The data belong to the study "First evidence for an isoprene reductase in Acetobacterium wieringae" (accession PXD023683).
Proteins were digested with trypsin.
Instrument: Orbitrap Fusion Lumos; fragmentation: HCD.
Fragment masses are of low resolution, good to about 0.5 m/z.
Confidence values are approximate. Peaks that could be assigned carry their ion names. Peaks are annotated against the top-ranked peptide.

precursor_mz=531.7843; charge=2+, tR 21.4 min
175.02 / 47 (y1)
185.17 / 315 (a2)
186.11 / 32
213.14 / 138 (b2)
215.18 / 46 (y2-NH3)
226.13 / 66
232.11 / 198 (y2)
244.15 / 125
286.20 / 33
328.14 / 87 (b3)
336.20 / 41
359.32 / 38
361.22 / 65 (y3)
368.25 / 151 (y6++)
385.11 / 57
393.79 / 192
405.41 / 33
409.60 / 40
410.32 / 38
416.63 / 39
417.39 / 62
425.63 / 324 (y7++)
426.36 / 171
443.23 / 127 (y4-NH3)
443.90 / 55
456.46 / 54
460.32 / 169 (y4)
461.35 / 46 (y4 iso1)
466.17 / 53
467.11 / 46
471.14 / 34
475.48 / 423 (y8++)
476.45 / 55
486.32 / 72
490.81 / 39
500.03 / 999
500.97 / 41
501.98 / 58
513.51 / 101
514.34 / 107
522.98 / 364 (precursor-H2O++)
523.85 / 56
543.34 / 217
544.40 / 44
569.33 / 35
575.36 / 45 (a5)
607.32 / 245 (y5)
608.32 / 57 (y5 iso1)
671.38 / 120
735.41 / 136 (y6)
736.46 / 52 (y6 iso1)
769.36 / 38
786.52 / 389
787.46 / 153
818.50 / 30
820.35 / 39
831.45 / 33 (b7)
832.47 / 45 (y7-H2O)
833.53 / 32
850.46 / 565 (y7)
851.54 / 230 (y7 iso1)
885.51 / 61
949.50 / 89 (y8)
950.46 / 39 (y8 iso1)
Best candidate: IVDKM[+15.9949]VEGR (0.99)
Modified residues: oxidation on M5 | Chemical formula: C44H79N13O15S | Error: +0.1 ppm | Share of listed intensity explained: 51% | Bond coverage: 8 of 8 | Precursor neutral mass: 1061.554 Da | Order not shown by the fragments: none